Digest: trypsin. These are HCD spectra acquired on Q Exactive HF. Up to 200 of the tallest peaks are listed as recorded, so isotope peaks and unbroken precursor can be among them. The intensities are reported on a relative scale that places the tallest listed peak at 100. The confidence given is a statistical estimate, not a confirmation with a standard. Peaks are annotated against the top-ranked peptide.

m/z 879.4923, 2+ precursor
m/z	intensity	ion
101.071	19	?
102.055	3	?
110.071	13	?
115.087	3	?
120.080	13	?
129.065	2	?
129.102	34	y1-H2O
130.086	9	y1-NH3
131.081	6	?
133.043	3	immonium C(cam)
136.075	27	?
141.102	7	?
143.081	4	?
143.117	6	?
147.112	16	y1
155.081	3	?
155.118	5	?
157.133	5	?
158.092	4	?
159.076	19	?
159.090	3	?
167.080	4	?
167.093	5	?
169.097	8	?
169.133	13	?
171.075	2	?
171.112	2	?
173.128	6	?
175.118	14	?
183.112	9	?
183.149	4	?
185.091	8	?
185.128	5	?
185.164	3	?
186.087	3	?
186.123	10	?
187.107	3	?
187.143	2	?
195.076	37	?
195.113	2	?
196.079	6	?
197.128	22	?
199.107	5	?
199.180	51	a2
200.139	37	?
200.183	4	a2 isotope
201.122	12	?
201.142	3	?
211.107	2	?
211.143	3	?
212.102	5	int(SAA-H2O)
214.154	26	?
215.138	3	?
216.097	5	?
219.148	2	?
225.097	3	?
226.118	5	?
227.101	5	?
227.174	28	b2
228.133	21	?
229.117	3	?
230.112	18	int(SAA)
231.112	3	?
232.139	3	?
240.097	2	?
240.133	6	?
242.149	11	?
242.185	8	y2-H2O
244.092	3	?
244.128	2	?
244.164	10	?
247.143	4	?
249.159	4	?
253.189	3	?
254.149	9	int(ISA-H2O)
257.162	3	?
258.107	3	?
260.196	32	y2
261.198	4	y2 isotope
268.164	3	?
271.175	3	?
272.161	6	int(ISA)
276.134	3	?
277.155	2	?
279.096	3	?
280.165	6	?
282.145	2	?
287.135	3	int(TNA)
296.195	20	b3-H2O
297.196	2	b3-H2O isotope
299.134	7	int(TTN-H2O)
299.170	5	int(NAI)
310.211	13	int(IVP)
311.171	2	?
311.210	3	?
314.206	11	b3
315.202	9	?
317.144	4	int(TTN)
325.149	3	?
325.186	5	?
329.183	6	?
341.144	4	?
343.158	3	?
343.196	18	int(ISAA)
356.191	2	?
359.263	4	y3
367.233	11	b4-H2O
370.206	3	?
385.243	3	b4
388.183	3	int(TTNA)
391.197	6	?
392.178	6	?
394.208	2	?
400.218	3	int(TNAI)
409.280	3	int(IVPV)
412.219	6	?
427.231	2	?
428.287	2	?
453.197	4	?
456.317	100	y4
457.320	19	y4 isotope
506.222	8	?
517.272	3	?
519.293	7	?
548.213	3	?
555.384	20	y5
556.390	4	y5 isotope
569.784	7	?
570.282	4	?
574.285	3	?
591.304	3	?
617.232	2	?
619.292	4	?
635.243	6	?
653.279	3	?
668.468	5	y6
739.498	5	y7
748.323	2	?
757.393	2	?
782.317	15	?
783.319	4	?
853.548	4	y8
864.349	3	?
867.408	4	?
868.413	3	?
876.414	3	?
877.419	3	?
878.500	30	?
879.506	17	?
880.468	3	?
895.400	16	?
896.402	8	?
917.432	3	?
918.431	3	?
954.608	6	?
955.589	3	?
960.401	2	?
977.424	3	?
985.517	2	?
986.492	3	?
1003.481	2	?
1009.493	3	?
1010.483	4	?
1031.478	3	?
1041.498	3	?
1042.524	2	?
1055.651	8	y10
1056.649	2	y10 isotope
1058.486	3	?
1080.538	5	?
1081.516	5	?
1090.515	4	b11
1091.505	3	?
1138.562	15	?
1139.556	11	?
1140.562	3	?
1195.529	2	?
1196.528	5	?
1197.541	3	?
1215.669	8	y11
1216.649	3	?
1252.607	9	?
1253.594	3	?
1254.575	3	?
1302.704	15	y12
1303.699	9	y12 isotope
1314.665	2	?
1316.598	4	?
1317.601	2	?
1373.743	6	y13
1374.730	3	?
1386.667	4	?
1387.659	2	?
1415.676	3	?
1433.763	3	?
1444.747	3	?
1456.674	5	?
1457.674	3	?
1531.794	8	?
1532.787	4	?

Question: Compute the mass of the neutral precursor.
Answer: 1756.970 Da = 2 × (m/z − 1.00728).

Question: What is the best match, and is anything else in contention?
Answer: IISAASC(+57.02)TTNAIVPVLK, probability 0.99

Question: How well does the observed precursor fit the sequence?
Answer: Calculated m/z 879.4951 implies an error of -3.2 ppm.